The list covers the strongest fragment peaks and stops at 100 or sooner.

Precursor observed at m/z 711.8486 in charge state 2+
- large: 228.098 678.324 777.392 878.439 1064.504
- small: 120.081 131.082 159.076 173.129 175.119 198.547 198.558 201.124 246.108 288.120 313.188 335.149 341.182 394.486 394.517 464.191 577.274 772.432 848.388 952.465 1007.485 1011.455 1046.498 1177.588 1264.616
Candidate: SASLGETISIEC[Carbamidomethyl]R
Confidence: very high, 99%
Molecular formula: C57H99N17O23S; Precursor error: +0.4 ppm; Share of listed intensity explained: 77%; Bond coverage: 10 of 12; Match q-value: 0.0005; Source protein: Ig-like domain-containing protein (A0ABK0L6V6); Protein positions: 12-24; Termini: one end was not made by the enzyme
Explained peaks: 175.119: y1 | 335.149: y2 | 464.191: y3 | 577.274: y4 | 777.392: y6 | 878.439: y7 | 1007.485: y8 | 1064.504: y9 | 1177.588: y10 | 1264.616: y11 | 159.076: b2 | 246.108: b3 | 1046.498: y9-H2O | 228.098: b3-H2O | 341.182: b4-H2O | 131.082: a2 | 173.129: internal SL-CO | 201.124: internal SL | 288.120: internal GET

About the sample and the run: Derived from Rattus norvegicus. Peptides were generated by digestion with trypsin.